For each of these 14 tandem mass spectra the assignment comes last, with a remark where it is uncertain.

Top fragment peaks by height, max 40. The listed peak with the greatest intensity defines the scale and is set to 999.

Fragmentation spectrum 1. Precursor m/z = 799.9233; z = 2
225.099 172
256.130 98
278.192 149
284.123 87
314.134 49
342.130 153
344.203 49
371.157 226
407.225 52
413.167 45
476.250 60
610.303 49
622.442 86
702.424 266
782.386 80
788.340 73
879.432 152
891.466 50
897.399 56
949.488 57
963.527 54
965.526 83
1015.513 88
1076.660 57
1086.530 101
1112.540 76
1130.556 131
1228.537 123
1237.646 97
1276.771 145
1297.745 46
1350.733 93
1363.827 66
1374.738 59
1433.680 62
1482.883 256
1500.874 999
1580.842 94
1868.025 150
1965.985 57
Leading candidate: HSSLGQSLS[+79.9663]PEK[+4.0251]IK[+4.0251] - leaning, 80% / HSSLGQS[+79.9663]LSPEK[+4.0251]IK[+4.0251] - doubtful, 15%
The peaks do not settle the modification site.
Organism: Homo sapiens; Precursor neutral mass: 1597.832 Da
Interpreted peaks for the leading candidate:
mz,ion
225.099,b2
610.303,b6
622.442,y5
879.432,b9-H3PO4
1076.660,y10-H3PO4
1237.646,b12-H3PO4
1276.771,y12-H3PO4
1350.733,b13-H3PO4
1363.827,y13-H3PO4
1374.738,y12

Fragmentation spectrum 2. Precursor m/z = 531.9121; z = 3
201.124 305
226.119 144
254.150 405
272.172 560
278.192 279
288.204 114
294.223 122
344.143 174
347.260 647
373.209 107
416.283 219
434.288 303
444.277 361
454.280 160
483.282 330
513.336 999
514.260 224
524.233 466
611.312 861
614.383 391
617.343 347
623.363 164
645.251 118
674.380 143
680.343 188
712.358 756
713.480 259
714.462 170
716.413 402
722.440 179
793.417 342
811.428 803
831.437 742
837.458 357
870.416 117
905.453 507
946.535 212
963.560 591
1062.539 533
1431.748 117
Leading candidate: R[+6.0201]T[+79.9663]PTM[+15.9949]PQEEAAEK[+4.0251] - doubtful, 35%
Precursor neutral mass: 1592.714 Da
Interpreted peaks:
mz,ion
344.143,b2
524.233,b4-H2O
680.343,y6
905.453,y8

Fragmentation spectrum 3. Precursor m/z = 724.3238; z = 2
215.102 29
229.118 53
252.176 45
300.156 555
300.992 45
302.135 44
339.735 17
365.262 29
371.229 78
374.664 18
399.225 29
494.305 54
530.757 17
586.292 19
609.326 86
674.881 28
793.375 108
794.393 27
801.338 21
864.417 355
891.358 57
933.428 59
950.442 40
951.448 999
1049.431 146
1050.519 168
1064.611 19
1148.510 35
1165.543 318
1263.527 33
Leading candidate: ALDVSAS[+79.9663]DDEIAR[+6.0201] - confident, 99%
Calculated mass: 1446.6335 Da; Organism: Homo sapiens; Precursor neutral mass: 1446.633 Da
Interpreted peaks:
mz,ion
215.102,internal DV
229.118,internal LD
252.176,y2
300.156,b3
302.135,internal DVS
365.262,y3
371.229,a4
399.225,b4
494.305,y4
609.326,y5
793.375,y7-H3PO4
864.417,y8-H3PO4
891.358,y7
951.448,y9-H3PO4
1049.431,y9
1050.519,y10-H3PO4
1148.510,y10
1165.543,y11-H3PO4
1263.527,y11

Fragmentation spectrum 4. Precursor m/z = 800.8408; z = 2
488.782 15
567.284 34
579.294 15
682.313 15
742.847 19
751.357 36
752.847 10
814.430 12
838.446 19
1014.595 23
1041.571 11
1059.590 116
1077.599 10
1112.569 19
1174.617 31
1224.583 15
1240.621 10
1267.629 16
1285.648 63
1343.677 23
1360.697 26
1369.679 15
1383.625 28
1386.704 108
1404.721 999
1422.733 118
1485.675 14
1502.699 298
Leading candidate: FT[+79.9663]DT[+79.9663]R[+6.0201]K[+4.0251]DEQER[+6.0201] - fairly confident, 90%
Calculated mass: 1599.6672 Da; Organism: Homo sapiens; Precursor neutral mass: 1599.667 Da
Interpreted peaks:
mz,ion
488.782,y7 2+
567.284,y4
579.294,y8 2+
682.313,y5
814.430,y6
1059.590,y8-H3PO4
1174.617,y9-H3PO4

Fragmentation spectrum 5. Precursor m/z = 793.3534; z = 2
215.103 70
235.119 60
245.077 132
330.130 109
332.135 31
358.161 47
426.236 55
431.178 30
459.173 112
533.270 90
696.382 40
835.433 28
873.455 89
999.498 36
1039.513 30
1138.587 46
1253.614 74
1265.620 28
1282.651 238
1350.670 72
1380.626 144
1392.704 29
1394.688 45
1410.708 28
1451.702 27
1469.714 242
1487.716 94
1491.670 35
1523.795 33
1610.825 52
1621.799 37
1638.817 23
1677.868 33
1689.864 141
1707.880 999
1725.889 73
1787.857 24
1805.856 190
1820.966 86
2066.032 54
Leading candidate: HPDVEVDGFS[+79.9663]ELR[+6.0201] - fairly confident, 90%
Calculated mass: 1584.6917 Da; Organism: Homo sapiens; Precursor neutral mass: 1584.692 Da
Interpreted peaks:
mz,ion
235.119,b2
332.135,b3-H2O
696.382,y6-H3PO4
1039.513,y9-H3PO4
1138.587,y10-H3PO4
1253.614,y11-H3PO4
1350.670,y12-H3PO4

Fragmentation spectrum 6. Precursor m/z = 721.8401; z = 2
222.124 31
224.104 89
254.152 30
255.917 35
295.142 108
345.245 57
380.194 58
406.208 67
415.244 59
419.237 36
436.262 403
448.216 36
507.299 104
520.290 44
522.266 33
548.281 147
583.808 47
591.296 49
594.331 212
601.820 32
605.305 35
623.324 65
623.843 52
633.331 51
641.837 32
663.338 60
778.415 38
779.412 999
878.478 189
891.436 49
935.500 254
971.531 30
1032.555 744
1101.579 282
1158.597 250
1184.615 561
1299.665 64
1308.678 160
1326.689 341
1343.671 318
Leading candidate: AATS[+79.9663]PGVGQSAPGTR[+6.0201] - fairly confident, 95%
Calculated mass: 1441.6658 Da; Organism: Homo sapiens; Precursor neutral mass: 1441.666 Da
Interpreted peaks:
mz,ion
254.152,internal PGV
419.237,y4-NH3
436.262,y4
507.299,y5
594.331,y6
601.820,y13-H3PO4 2+
779.412,y8
878.478,y9
935.500,y10
1032.555,y11
1101.579,y12-H3PO4

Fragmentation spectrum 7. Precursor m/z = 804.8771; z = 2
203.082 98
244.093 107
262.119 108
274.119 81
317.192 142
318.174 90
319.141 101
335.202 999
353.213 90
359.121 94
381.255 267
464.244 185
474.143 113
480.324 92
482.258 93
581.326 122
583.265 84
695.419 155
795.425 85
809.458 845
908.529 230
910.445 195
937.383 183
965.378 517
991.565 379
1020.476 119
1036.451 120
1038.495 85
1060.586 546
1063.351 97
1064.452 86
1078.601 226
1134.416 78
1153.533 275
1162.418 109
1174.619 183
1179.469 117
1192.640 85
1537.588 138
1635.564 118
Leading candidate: GNFNST[+79.9663]VNNTVTVR[+6.0201] - fairly confident, 85% / GNFNS[+79.9663]TVNNTVTVR[+6.0201] - doubtful, 10%
The peaks do not settle the modification site.
Calculated mass: 1607.7400 Da; Organism: Homo sapiens; Precursor neutral mass: 1607.740 Da
Interpreted peaks for the leading candidate:
mz,ion
319.141,b3
381.255,y3
480.324,y4
695.419,y6
809.458,y7
908.529,y8
991.565,y9-H3PO4
1078.601,y10-H3PO4
1192.640,y11-H3PO4

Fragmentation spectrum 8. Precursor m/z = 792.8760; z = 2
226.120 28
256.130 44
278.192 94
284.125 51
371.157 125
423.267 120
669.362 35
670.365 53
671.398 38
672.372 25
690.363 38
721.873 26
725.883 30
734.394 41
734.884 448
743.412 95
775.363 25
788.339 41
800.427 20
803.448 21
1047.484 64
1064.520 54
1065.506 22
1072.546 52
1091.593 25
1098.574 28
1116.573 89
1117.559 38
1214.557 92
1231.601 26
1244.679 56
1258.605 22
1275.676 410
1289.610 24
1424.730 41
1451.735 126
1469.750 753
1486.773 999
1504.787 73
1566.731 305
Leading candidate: QT[+79.9663]PSR[+6.0201]EYVDLER[+6.0201] - leaning, 70%
Precursor neutral mass: 1583.737 Da
Interpreted peaks:
mz,ion
423.267,y3
800.427,y6
1064.520,b9-H3PO4
1091.593,y8
1275.676,y10

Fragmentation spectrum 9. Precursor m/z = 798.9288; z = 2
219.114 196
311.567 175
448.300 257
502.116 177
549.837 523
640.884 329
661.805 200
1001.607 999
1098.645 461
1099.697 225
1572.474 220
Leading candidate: AFLS[+79.9663]PPTLLEGPLR[+6.0201] - fairly confident, 85%
Calculated mass: 1595.8420 Da; Organism: Homo sapiens; Precursor neutral mass: 1595.843 Da
Interpreted peaks:
mz,ion
219.114,b2
448.300,y4
549.837,y10 2+
640.884,y12-H3PO4 2+
1001.607,y9
1098.645,y10

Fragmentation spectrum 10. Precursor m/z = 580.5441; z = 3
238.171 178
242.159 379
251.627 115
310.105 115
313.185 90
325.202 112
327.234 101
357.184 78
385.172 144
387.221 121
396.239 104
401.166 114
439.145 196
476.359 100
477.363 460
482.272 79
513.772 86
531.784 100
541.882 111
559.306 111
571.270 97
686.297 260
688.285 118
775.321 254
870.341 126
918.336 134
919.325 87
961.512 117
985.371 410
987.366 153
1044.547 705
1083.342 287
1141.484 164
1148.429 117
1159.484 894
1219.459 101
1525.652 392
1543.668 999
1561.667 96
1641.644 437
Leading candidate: R[+6.0201]SHDS[+79.9663]DDS[+79.9663]DYASSK[+4.0251] - confident, 98%
Calculated mass: 1738.6118 Da; Organism: Homo sapiens; Precursor neutral mass: 1738.610 Da
Interpreted peaks:
mz,ion
238.171,y2
251.627,b4 2+
325.202,y3
387.221,b3
396.239,y4
401.166,b7-H3PO4 2+
559.306,y5
571.270,b5-H3PO4
686.297,b6-H3PO4
1083.342,b9-H3PO4

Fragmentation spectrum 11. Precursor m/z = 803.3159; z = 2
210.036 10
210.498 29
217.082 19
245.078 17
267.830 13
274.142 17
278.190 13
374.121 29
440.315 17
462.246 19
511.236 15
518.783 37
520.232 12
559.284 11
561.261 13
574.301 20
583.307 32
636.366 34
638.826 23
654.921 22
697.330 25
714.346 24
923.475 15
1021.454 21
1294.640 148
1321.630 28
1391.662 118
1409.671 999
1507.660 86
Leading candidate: DEELS[+79.9663]SEES[+79.9663]PR[+6.0201]R[+6.0201] - doubtful, 35% / DEELSS[+79.9663]EES[+79.9663]PR[+6.0201]R[+6.0201] - doubtful, 30% / DEELS[+79.9663]S[+79.9663]EESPR[+6.0201]R[+6.0201] - doubtful, 5%
The peaks do not settle the modification site.
Precursor neutral mass: 1604.617 Da
Interpreted peaks for the leading candidate:
mz,ion
217.082,a2
245.078,b2
374.121,b3
440.315,y3
511.236,y8-H3PO4 2+
1021.454,y8-H3PO4

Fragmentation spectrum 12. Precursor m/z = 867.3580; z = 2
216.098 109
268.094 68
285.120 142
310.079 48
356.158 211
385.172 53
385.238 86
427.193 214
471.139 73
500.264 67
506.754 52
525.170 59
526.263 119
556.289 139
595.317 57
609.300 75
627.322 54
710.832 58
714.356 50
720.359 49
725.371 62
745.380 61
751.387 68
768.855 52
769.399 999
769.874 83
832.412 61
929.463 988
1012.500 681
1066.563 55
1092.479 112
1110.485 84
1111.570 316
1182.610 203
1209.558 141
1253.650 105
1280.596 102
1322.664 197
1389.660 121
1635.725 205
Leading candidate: SQS[+79.9663]AAVT[+79.9663]PSSTTSSTR[+6.0201] - fairly confident, 95%
Calculated mass: 1732.7013 Da; Organism: Homo sapiens; Precursor neutral mass: 1732.701 Da
Interpreted peaks:
mz,ion
216.098,b2
285.120,b3-H3PO4
310.079,internal S[+79.9663]AA
356.158,b4-H3PO4
427.193,b5-H3PO4
506.754,y10-H3PO4 2+
525.170,b5
526.263,b6-H3PO4
556.289,y11-H3PO4 2+
627.322,y13-H3PO4 2+
710.832,y14-H3PO4 2+
745.380,y7
832.412,y8
929.463,y9
1012.500,y10-H3PO4
1092.479,y10-H2O
1110.485,y10
1111.570,y11-H3PO4
1182.610,y12-H3PO4
1209.558,y11
1253.650,y13-H3PO4
1280.596,y12

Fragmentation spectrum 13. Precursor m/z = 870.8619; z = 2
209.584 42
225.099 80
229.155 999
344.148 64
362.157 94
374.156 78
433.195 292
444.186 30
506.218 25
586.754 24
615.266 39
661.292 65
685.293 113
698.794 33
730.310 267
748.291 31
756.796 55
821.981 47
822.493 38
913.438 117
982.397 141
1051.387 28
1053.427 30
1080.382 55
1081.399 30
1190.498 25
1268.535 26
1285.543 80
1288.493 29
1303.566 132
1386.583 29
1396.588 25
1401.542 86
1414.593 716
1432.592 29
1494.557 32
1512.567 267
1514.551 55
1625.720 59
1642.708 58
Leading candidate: SHHAPMS[+79.9663]PGSSGGGGQPL - fairly confident, 90%
Calculated mass: 1739.7087 Da; Organism: Homo sapiens; Precursor neutral mass: 1739.709 Da
Interpreted peaks:
mz,ion
225.099,b2
229.155,y2
344.148,b3-H2O
362.157,b3
433.195,b4
586.754,b13-H3PO4 2+
615.266,b14-H3PO4 2+
661.292,b6
730.310,b7-H3PO4
756.796,b16 2+
913.438,y11
1051.387,b10-H2O
1414.593,b16-H3PO4
1494.557,b16-H2O
1512.567,b16

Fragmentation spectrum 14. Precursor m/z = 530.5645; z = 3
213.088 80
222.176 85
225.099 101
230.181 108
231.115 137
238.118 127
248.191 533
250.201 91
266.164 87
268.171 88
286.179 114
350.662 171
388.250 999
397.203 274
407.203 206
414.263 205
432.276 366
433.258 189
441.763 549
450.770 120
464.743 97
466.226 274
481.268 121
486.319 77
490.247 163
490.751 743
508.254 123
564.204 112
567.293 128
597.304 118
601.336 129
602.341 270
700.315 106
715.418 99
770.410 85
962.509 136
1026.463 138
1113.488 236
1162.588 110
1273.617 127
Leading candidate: EAEFSSAGHS[+79.9663]LQDK[+4.0251] - leaning, 80% / EAEFSS[+79.9663]AGHSLQDK[+4.0251] - doubtful, 10%
The peaks do not settle the modification site.
Organism: Homo sapiens; Precursor neutral mass: 1588.672 Da
Interpreted peaks for the leading candidate:
mz,ion
266.164,y2
464.743,y9-H3PO4 2+
508.254,y10-H3PO4 2+
770.410,y7-H3PO4
1026.463,y9
1113.488,y10
1162.588,y11-H3PO4

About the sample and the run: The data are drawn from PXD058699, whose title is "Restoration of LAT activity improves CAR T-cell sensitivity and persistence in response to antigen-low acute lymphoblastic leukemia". The sample was taken from Homo sapiens. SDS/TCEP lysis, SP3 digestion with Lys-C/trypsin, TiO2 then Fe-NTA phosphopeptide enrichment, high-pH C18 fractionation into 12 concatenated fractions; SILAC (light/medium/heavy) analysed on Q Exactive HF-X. Digestion: trypsin. What were the spectra measured on? Q Exactive HF-X. Multiply charged fragments may be listed at their singly charged m/z, since the data were charge-deconvoluted.